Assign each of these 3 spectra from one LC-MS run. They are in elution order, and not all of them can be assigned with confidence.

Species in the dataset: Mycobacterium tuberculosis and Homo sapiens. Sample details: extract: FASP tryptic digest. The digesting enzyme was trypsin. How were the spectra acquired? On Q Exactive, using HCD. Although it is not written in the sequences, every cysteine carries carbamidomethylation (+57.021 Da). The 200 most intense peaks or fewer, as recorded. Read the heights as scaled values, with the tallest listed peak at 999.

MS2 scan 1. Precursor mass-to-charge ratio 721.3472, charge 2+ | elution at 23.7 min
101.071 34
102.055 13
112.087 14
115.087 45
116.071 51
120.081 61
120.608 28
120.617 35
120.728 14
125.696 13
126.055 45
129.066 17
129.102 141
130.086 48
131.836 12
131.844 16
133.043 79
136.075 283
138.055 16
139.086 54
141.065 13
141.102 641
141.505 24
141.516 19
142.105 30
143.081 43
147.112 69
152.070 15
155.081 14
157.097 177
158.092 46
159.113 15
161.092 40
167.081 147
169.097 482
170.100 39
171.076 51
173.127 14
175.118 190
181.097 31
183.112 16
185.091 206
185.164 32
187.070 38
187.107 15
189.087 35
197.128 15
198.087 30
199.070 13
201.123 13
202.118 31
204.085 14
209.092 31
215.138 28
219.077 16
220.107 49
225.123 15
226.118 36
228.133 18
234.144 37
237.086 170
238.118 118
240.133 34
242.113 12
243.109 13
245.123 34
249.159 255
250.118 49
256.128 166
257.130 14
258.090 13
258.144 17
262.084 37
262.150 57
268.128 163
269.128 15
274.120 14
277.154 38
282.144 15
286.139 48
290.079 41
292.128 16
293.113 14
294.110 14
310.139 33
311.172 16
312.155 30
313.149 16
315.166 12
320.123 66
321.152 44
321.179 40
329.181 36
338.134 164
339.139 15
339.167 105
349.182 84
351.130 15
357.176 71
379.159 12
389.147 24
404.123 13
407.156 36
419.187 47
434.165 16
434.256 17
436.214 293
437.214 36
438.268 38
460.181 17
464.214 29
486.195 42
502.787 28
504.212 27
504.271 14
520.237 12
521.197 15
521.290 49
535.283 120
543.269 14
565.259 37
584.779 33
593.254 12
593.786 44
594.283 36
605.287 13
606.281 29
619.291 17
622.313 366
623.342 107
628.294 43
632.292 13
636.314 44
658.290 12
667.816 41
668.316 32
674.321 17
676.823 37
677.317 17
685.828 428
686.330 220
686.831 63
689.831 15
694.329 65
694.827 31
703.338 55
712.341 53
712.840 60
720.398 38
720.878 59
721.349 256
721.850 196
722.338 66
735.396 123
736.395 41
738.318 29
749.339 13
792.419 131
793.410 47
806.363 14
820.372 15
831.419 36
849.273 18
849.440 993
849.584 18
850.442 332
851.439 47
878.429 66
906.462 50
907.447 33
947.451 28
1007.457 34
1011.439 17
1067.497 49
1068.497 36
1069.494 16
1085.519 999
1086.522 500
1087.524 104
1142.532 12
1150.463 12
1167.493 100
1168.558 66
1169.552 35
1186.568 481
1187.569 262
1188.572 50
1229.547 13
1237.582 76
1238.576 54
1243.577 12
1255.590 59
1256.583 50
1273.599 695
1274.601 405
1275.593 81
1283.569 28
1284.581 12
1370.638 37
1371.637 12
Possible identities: no peptide assigned
Precursor neutral mass: 1440.680 Da

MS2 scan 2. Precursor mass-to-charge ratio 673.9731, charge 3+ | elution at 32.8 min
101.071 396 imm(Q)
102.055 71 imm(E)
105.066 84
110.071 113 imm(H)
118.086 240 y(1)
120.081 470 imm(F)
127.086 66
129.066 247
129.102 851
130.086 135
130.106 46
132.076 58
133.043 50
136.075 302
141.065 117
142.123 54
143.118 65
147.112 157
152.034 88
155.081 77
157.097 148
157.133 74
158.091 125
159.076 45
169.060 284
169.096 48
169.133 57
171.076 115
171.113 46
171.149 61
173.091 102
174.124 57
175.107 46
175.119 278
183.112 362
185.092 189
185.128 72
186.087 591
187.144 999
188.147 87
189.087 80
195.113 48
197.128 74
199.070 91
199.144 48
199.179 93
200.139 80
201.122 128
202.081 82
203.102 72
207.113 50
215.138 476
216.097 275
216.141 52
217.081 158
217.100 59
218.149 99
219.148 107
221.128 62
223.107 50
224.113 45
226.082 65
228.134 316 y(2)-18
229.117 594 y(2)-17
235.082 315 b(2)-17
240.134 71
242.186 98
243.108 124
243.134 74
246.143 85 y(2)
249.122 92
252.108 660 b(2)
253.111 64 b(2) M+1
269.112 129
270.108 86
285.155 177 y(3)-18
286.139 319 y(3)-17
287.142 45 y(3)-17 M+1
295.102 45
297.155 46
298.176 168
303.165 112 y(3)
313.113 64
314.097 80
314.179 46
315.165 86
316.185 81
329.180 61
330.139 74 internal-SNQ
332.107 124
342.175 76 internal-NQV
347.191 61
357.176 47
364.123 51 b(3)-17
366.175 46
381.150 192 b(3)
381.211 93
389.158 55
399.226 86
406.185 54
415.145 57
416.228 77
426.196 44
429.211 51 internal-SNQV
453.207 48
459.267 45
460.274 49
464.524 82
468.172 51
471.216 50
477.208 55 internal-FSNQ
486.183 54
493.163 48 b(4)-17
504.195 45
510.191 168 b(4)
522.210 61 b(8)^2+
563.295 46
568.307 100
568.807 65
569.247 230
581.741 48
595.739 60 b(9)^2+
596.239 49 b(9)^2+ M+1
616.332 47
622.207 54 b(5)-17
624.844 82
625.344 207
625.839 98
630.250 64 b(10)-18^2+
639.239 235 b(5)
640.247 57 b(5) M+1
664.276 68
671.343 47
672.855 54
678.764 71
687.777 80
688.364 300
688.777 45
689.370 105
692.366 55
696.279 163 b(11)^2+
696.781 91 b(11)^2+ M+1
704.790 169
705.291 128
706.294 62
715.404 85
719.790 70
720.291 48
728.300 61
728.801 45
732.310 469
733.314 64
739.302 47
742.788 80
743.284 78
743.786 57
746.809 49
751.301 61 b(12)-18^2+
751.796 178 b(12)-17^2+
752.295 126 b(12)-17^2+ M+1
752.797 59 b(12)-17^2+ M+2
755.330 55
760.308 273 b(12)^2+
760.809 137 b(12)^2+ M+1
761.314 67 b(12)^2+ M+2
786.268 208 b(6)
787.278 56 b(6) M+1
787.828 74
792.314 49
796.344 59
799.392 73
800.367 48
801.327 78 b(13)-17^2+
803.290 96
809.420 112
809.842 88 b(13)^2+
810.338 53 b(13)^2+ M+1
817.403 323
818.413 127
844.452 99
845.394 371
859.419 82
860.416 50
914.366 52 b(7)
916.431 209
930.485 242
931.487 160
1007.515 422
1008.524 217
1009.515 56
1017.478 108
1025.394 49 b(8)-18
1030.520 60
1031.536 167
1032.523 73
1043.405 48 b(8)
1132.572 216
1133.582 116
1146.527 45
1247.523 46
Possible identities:
#1 NHEEEM[Oxidation]KEFSNQVVGQV	99%
Bonds covered: 14 of 16
Species: Homo sapiens
Precursor neutral mass: 2018.897 Da

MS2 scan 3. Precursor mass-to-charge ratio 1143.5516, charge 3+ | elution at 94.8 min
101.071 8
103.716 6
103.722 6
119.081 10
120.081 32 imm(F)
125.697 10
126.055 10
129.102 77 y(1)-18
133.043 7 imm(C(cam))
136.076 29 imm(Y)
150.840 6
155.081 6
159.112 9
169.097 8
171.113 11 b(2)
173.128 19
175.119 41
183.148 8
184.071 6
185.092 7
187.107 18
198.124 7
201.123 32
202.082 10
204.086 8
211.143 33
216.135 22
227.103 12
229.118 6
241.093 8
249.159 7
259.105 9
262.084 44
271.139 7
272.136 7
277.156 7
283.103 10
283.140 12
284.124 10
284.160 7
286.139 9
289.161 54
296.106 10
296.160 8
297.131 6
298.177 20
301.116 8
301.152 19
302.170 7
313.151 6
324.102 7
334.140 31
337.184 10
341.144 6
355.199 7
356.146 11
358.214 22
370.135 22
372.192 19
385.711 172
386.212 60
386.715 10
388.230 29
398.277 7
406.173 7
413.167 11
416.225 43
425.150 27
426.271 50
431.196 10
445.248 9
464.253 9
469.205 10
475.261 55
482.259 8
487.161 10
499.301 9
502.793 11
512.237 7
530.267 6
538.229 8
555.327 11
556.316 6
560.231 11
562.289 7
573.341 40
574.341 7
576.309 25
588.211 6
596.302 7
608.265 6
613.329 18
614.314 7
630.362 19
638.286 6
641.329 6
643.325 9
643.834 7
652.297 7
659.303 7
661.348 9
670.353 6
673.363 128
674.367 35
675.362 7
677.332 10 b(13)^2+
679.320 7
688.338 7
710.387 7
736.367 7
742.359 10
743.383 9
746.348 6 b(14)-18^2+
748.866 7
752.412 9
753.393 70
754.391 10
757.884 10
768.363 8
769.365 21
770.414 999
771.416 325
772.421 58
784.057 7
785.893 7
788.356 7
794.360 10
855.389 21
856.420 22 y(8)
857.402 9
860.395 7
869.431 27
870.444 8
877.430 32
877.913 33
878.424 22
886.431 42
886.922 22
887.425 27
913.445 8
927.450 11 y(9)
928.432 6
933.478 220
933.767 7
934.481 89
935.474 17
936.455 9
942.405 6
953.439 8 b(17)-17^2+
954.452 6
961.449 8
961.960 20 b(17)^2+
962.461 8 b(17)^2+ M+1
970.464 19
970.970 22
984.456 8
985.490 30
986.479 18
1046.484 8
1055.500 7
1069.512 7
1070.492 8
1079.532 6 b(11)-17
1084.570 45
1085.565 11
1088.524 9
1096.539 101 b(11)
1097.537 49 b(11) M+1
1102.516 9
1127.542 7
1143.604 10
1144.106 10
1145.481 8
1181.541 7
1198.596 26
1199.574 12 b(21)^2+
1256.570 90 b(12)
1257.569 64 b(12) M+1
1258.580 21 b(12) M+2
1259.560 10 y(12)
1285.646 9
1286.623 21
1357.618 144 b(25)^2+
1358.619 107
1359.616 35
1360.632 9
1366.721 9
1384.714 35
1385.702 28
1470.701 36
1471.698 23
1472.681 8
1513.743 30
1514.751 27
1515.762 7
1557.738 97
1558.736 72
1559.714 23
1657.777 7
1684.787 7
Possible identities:
#1 LGASIPCRSPGCPRLYHFPCATASGSFLSMK as its M+3 isotope	85%
#2 anything else	15%
Bonds covered: 10 of 30
Species: Homo sapiens
Precursor neutral mass: 3427.633 Da (M+3 peak)